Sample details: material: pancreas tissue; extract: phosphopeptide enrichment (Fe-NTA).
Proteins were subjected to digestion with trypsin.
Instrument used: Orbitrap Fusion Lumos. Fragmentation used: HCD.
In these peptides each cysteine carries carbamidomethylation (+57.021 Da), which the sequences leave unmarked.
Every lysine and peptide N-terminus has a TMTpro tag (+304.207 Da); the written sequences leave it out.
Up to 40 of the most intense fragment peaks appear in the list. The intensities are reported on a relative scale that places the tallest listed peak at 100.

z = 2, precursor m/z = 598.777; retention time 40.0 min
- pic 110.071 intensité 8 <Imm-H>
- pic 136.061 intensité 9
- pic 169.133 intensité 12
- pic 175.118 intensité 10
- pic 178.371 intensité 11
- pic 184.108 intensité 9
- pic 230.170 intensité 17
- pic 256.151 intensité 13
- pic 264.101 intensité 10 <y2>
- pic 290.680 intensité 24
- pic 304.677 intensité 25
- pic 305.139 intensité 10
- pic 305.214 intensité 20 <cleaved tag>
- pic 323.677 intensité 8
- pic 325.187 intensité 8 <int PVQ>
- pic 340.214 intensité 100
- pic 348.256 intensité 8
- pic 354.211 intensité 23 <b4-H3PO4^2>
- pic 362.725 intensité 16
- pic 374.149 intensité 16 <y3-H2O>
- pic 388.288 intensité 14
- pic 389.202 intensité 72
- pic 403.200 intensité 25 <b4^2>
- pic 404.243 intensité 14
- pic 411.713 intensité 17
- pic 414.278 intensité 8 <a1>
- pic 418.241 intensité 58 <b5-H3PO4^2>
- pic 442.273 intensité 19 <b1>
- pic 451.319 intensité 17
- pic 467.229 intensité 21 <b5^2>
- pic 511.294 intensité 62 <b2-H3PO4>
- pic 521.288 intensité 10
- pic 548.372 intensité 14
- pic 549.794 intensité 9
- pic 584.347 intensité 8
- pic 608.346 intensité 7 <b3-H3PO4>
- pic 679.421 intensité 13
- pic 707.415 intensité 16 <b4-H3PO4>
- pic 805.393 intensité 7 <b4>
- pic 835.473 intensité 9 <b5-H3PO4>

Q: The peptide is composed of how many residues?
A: 7 residues in total.

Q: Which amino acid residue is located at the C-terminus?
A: N, that is, asparagine.

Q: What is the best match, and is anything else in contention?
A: HS[+79.9663]PVQMN
Assignment confidence: confident, 99%
Next best: none

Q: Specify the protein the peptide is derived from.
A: F-BAR domain only protein 2 (Fcho2, Q3UQN2), residues 393 to 399.